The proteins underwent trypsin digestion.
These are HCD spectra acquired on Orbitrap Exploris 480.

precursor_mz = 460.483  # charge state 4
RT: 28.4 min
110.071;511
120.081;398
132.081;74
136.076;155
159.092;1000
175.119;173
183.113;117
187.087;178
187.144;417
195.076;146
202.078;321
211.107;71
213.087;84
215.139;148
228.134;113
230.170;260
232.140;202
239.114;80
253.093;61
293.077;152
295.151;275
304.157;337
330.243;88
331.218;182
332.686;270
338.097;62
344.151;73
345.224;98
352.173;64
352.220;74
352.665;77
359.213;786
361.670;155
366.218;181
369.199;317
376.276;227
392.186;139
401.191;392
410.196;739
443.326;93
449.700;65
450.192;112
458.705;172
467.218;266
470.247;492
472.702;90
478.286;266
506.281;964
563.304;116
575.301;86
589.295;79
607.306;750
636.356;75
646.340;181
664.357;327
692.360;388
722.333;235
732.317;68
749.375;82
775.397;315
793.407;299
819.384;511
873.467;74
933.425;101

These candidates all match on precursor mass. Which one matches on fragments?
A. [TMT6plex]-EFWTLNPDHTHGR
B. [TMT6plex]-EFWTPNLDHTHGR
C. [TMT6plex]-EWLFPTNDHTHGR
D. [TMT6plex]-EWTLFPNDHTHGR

Choose A, [TMT6plex]-EFWTLNPDHTHGR.

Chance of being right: 99%
Peak assignments: 110.071 = immonium H, 120.081 = immonium F, 159.092 = immonium W, 175.119 = y1, 187.144 = int. TL-CO, 213.087 = int. PD, 215.139 = int. TL, 228.134 = int. LN, 230.170 = whole tag, 232.140 = y2, 239.114 = int. HT, 253.093 = int. DH, 295.151 = y5-H2O++, 304.157 = y5++, 331.218 = a1, 352.173 = y3-NH3, 352.665 = y6-H2O++, 359.213 = b1, 361.670 = y6++, 369.199 = y3, 401.191 = y7-H2O++, 410.196 = y7++, 458.705 = y8-NH3++, 467.218 = y8++, 470.247 = y4, 478.286 = a2, 506.281 = b2, 589.295 = y5-H2O, 607.306 = y5, 692.360 = b3, 722.333 = y6, 775.397 = b4-H2O, 793.407 = b4, 819.384 = y7, 933.425 = y8